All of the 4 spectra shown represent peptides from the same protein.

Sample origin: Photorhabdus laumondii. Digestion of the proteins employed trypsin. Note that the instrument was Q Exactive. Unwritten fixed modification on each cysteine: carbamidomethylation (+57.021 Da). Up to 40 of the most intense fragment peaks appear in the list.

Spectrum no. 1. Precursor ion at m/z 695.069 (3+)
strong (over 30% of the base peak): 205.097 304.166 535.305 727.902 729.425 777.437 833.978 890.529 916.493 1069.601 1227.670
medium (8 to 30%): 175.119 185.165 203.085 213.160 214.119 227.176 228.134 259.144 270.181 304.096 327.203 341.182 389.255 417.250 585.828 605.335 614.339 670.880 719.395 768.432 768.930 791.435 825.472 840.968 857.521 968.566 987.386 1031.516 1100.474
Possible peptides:
#1 FGVLLVNLGTPDKPTTAAIR	confident, 99%
Explained peaks:
mz,ion
175.119,y(1)+
185.165,internal VL-CO
205.097,b(2)+
213.160,internal VL
214.119,internal VN
227.176,internal LL
228.134,internal NL
270.181,internal GVL
304.166,b(3)+
327.203,internal LVN
341.182,internal PDK
389.255,a(4)+
417.250,b(4)+
535.305,y(10)++
585.828,y(11)++
605.335,y(12)-H2O++
614.339,y(12)++
670.880,y(13)++
719.395,y(14)-NH3++
727.902,y(14)++
729.425,y(7)+
768.432,b(15)-NH3++
768.930,y(15)-NH3++
777.437,y(15)++
825.472,y(16)-NH3++
833.978,y(16)++
857.521,y(8)+
890.529,y(17)++
968.566,y(19)++
1069.601,y(10)+
1227.670,y(12)+

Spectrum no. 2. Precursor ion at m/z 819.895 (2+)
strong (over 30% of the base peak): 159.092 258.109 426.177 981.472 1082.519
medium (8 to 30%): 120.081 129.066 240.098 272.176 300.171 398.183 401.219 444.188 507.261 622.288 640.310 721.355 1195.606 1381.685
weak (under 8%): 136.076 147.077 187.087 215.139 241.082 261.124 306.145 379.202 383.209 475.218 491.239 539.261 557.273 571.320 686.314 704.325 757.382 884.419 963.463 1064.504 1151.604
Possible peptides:
#1 EQWLTPYVDQTMK	confident, 99%
Explained peaks:
mz,ion
136.076,Imm-Y
159.092,Imm-W
215.139,internal LT
240.098,b(2)-H2O+
241.082,b(2)-NH3+
258.109,b(2)+
261.124,y(2)-NH3+
272.176,internal WL-CO
300.171,internal WL
379.202,y(3)+
383.209,internal WLT-H2O
401.219,internal WLT
426.177,b(3)-H2O+
444.188,b(3)+
475.218,internal PYVD
491.239,y(8)++
507.261,y(4)+
539.261,b(4)-H2O+
557.273,b(4)+
622.288,y(5)+
640.310,b(5)-H2O+
704.325,y(6)-NH3+
721.355,y(6)+
884.419,y(7)+
963.463,y(8)-H2O+
981.472,y(8)+
1064.504,y(9)-H2O+
1082.519,y(9)+
1195.606,y(10)+
1381.685,y(11)+

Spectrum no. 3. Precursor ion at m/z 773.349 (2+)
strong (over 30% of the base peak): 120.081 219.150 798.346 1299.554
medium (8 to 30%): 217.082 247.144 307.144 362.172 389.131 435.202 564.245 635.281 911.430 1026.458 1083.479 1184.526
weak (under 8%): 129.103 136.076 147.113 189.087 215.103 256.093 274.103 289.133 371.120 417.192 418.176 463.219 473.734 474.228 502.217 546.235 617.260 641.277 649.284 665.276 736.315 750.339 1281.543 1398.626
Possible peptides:
#1 FVDTGDIYAEQCK	confident, 99%
Explained peaks:
mz,ion
120.081,Imm-F
129.103,y(1)-H2O+
136.076,Imm-Y
147.113,y(1)+
189.087,internal DT-CO
215.103,internal VD
217.082,internal DT
219.150,a(2)+
247.144,b(2)+
256.093,internal DTG-H2O
274.103,internal DTG
289.133,y(2)-H2O+
307.144,y(2)+
362.172,b(3)+
389.131,internal DTGD
417.192,y(3)-H2O+
418.176,y(3)-NH3+
435.202,y(3)+
463.219,b(4)+
546.235,y(4)-H2O+
564.245,y(4)+
617.260,b(6)-H2O+
641.277,y(11)-H2O++
798.346,y(6)+
1026.458,y(8)+
1083.479,y(9)+
1184.526,y(10)+
1281.543,y(11)-H2O+
1299.554,y(11)+
1398.626,y(12)+

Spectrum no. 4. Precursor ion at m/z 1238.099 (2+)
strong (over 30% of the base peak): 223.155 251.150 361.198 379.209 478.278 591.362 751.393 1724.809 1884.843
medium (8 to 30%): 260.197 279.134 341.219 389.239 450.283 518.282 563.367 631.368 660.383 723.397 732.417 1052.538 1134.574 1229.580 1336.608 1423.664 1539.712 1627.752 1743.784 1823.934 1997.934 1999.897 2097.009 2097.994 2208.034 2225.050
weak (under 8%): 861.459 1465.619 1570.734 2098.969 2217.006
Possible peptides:
#1 HIQVLCPGFSSDCLETLEEIK	confident, 99%
Explained peaks:
mz,ion
223.155,a(2)+
251.150,b(2)+
260.197,y(2)+
341.219,internal IQV
361.198,b(3)-H2O+
379.209,b(3)+
389.239,y(3)+
450.283,a(4)+
478.278,b(4)+
518.282,y(4)+
563.367,a(5)+
591.362,b(5)+
631.368,y(5)+
723.397,a(6)+
732.417,y(6)+
751.393,b(6)+
861.459,y(7)+
1052.538,b(9)+
1134.574,y(9)+
1229.580,prec-NH3++
1423.664,y(12)+
1570.734,y(13)+
1627.752,y(14)+
1724.809,y(15)+
1743.784,b(15)+
1884.843,y(16)+
1997.934,y(17)+
2097.009,y(18)+
2097.994,y(18)+ iso1
2098.969,y(18)+ iso2
2208.034,y(19)-NH3+
2225.050,y(19)+

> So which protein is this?
Ferrochelatase (hemH, Q7N0P6).

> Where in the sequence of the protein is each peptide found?
FGVLLVNLGTPDKPTTAAIR (6-25), FVDTGDIYAEQCK (200-212), EQWLTPYVDQTMK (240-252), HIQVLCPGFSSDCLETLEEIK (261-281).

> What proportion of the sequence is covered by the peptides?
Coverage = 67/325 residues = 21%.